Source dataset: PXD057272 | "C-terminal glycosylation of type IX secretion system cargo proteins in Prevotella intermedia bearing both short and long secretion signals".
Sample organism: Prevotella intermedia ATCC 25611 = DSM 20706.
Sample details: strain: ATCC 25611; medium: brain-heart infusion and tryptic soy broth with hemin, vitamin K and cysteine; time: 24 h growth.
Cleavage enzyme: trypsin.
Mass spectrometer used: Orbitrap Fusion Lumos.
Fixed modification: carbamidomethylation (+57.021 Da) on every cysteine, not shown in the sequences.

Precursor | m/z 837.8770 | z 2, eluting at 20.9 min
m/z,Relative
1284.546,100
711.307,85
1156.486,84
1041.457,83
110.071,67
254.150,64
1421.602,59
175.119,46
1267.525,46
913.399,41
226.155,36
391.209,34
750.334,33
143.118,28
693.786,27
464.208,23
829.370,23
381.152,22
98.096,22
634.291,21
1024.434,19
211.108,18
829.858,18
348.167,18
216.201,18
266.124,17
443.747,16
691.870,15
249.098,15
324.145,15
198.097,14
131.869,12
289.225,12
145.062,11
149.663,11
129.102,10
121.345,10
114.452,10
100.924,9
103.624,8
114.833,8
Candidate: [+26.0157]-VQHQDQYTNASSDR, 85% / another sequence or form, 15%
Mass error: +0.0 ppm
Explained intensity: 75%
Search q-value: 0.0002
Protein's organism: Prevotella intermedia
Precursor neutral mass: 1673.739 Da
Stretches of unproven order: V1-Q2, T8-A10, S11-D13
Fragment annotation:
mz,ion
98.096,a(1)
110.071,imm(H)
175.119,y(1)
226.155,a(2)
254.150,b(2)
266.124,int. QH
381.152,int. HQD
391.209,b(3)
464.208,y(4)
634.291,b(5)
711.307,y(12)++
750.334,y(7)
829.370,precursor-NH3++
913.399,y(8)
1024.434,y(9)-NH3
1041.457,y(9)
1156.486,y(10)
1267.525,y(11)-NH3
1284.546,y(11)
1421.602,y(12)